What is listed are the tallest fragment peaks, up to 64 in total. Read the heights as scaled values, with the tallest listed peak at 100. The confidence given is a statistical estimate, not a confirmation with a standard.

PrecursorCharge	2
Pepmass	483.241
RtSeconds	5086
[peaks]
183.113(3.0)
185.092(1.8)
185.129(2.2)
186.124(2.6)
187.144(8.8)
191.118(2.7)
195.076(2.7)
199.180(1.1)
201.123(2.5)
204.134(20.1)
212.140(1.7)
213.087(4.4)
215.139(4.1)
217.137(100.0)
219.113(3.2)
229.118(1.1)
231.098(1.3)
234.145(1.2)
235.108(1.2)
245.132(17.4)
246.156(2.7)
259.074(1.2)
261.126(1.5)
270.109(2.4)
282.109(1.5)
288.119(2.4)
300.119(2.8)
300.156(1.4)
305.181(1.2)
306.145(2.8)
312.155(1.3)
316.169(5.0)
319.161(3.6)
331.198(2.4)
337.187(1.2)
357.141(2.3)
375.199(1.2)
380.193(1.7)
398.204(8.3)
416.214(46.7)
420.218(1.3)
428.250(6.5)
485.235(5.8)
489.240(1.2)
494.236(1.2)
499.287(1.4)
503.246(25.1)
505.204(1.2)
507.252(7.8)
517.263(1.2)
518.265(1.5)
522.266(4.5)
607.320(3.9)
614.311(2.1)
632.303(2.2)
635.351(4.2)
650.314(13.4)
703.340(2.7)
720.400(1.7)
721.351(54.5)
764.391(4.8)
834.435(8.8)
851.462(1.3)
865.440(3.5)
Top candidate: MIAFSPDGK
ID confidence: 99%
Intensity explained: 78%; Protein: WD-repeat family protein (CT1986, Q8KB12); Location: 136-144; Species: Chlorobaculum tepidum; Measured neutral mass: 964.467 Da; Order not fixed by the main ion series: G8-K9
Ion assignments: a2 at 217.137 | y7 at 721.351 | y4 at 416.214 | y5 at 503.246 | y2 at 204.134 | b2 at 245.132 | y6 at 650.314 | y8 at 834.435 | y4-H2O at 398.204 | y5-H2O at 485.235 | b3 at 316.169 | PD internal at 213.087 | y3 at 319.161 | AF internal at 219.113 | SPD internal at 300.119 | AFS internal at 306.145 | y7-H2O at 703.340 | AF-CO internal at 191.118 | y2-H2O at 186.124 | PDG internal at 270.109 | SPDG internal at 357.141 | IA internal at 185.129 | y6-H2O at 632.303 | SP internal at 185.092 | SPD-H2O internal at 282.109 | FS internal at 235.108
Likely also present: VTELFEAR, charge 2, m/z 482.76; its peaks: b2 at 201.123 | y2 at 246.156 | y3 at 375.199 | y4 at 522.266 | y5 at 635.351 | y6 at 764.391 | y7 at 865.440

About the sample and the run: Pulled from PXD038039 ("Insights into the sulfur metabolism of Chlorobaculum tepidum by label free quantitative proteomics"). Organism of origin: Chlorobaculum tepidum TLS. Conditions of this sample: material: whole cell lysate; time: 40 hours post incubation. Peptides were generated by digestion with trypsin. MS/MS fragmentation: HCD.